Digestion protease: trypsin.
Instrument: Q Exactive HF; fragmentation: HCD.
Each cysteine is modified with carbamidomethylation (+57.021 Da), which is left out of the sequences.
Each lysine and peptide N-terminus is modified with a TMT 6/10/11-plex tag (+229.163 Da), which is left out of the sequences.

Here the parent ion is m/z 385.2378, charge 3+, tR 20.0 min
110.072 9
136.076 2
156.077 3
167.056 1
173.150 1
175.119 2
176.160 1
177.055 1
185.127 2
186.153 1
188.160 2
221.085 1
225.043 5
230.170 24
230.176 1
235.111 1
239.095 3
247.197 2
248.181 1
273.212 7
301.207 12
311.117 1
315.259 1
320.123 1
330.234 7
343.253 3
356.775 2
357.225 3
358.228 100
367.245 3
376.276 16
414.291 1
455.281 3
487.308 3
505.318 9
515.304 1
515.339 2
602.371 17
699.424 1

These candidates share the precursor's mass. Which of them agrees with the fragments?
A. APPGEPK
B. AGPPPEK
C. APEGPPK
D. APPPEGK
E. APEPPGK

Answer: B
Matched b and y ions per candidate: 3 for A, 7 for B, 2 for C, 2 for D and 2 for E.

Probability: 99%
Explained peaks: cleaved tag = 230.170, a1 = 273.212, b1 = 301.207, a2 = 330.234, b2 = 358.228, y1 = 376.276, b3 = 455.281, y2-H2O = 487.308, y2 = 505.318, y3 = 602.371, y4 = 699.424